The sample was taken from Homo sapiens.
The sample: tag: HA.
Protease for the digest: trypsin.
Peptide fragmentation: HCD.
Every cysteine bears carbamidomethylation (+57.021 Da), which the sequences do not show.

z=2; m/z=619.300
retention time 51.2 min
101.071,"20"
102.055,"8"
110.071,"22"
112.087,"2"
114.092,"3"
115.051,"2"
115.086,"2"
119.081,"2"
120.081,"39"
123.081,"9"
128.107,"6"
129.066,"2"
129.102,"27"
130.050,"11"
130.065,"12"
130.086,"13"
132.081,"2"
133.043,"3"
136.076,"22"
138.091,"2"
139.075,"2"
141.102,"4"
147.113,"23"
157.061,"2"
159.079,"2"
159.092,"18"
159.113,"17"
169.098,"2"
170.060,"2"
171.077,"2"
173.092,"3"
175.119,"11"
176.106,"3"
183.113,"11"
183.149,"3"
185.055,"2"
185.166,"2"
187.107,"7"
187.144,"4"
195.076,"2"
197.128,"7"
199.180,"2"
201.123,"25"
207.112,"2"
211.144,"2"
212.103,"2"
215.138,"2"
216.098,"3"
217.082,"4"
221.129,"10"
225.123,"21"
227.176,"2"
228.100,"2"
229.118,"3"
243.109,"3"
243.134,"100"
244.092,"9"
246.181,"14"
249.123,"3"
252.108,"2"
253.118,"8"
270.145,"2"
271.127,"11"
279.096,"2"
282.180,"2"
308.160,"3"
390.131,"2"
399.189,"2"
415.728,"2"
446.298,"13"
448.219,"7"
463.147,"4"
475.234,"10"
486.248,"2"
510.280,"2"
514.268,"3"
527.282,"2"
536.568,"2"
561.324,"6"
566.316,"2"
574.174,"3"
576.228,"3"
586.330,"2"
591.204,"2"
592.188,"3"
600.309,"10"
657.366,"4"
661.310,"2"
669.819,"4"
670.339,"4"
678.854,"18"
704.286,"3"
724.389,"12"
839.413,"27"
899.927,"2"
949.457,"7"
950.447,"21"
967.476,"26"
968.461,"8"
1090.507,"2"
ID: (+42.01)-DIQDYDSIVK (almost certain)
Elemental formula: C54H84N12O21 | Species: Homo sapiens | Observed mass: 1236.585 Da | Order taken from the database: D1-I2, S7-I8
Interpreted peaks:
101.071	Q immonium
129.102	y1-H2O
130.050	a1
130.086	y1-NH3
136.076	Y immonium
147.113	y1
183.113	internal-SI-H2O
201.123	internal-SI
216.098	internal-QD-CO
243.134	a2
244.092	internal-QD
246.181	y2
253.118	b2-H2O
271.127	b2
279.096	internal-DY
399.189	b3
446.298	y4
475.234	y8-H2O^2+
561.324	y5
724.389	y6
839.413	y7
949.457	y8-H2O
950.447	y8-NH3
967.476	y8